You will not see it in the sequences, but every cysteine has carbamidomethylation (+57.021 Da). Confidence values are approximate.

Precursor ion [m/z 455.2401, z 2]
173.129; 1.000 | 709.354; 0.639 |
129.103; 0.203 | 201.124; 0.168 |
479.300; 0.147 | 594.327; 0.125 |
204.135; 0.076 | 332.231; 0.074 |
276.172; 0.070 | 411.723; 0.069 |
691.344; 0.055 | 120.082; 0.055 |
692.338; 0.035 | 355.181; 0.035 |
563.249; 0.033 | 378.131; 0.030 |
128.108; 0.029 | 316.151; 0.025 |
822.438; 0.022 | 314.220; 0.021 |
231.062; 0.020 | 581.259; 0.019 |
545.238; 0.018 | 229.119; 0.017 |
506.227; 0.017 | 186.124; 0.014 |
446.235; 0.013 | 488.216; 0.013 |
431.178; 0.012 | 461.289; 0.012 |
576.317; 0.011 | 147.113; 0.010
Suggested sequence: SLDDFKGK (99%)
Mods: none
Molecular formula: C40H64N10O14
Calculated mass: 908.4603 Da
Precursor mass error: +5.8 ppm
Intensity explained: 95%
Cleavages seen: 7 of 7
Source protein: Thioredoxin-dependent peroxide reductase, mitochondrial (PRDX3, P30048)
Position in protein: 86-93
Precursor neutral mass: 908.466 Da
Explained peaks:
mz,ion
120.082,imm. F
129.103,y1-H2O
147.113,y1
173.129,a2
186.124,y2-H2O
201.124,b2
204.135,y2
229.119,internal-LD
231.062,internal-DD
276.172,internal-FK
314.220,y3-H2O
316.151,b3
332.231,y3
355.181,y6^2+
378.131,internal-DDF
411.723,y7^2+
431.178,b4
446.235,p-H2O^2+
461.289,y4-H2O
479.300,y4
506.227,internal-DDFK
576.317,y5-H2O
594.327,y5
691.344,y6-H2O
709.354,y6
822.438,y7

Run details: Taxonomy: Homo sapiens. Ion dissociation was performed by HCD.